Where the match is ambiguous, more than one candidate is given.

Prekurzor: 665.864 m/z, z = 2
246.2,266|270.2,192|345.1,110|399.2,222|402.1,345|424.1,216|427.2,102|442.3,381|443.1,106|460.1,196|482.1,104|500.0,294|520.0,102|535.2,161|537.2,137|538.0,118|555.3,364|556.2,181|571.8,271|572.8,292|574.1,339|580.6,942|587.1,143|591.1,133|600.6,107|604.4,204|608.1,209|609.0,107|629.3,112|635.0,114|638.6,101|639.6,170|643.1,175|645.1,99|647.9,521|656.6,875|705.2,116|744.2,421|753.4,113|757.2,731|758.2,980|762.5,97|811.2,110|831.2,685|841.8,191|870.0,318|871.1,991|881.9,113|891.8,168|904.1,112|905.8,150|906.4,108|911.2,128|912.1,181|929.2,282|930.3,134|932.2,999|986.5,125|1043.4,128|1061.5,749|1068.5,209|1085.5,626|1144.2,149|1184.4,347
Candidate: GLVETSDNLGVVK
Confidence: 99%
PTMs: none; Elemental formula: C57H99N15O21; Theoretical neutral mass: 1329.7140 Da; Intensity explained: 44%; Backbone bonds with an ion: 10 of 12; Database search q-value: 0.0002
Peak labels:
246.2,266 (y2)|270.2,192 (unassigned)|345.1,110 (y3)|399.2,222 (b4)|402.1,345 (y4)|424.1,216 (unassigned)|427.2,102 (unassigned)|442.3,381 (unassigned)|443.1,106 (unassigned)|460.1,196 (unassigned)|482.1,104 (b5-18)|500.0,294 (b5)|520.0,102 (unassigned)|535.2,161 (unassigned)|537.2,137 (unassigned)|538.0,118 (unassigned)|555.3,364 (unassigned)|556.2,181 (unassigned)|571.8,271 (unassigned)|572.8,292 (unassigned)|574.1,339 (unassigned)|580.6,942 (y11(2+))|587.1,143 (b6)|591.1,133 (unassigned)|600.6,107 (unassigned)|604.4,204 (unassigned)|608.1,209 (unassigned)|609.0,107 (unassigned)|629.3,112 (y6)|635.0,114 (unassigned)|638.6,101 (unassigned)|639.6,170 (unassigned)|643.1,175 (unassigned)|645.1,99 (unassigned)|647.9,521 (unassigned)|656.6,875 (parent-18(2+))|705.2,116 (unassigned)|744.2,421 (y7)|753.4,113 (unassigned)|757.2,731 (unassigned)|758.2,980 (unassigned)|762.5,97 (unassigned)|811.2,110 (unassigned)|831.2,685 (y8)|841.8,191 (unassigned)|870.0,318 (unassigned)|871.1,991 (unassigned)|881.9,113 (unassigned)|891.8,168 (unassigned)|904.1,112 (unassigned)|905.8,150 (unassigned)|906.4,108 (unassigned)|911.2,128 (b9-18)|912.1,181 (unassigned)|929.2,282 (b9)|930.3,134 (b9 13C)|932.2,999 (y9)|986.5,125 (unassigned)|1043.4,128 (y10-18)|1061.5,749 (y10)|1068.5,209 (unassigned)|1085.5,626 (b11)|1144.2,149 (unassigned)|1184.4,347 (b12)

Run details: The proteins underwent trypsin digestion. MS/MS on Orbitrap Fusion Lumos, fragmentation by CID. Fragment masses are of low resolution, good to about 0.5 m/z.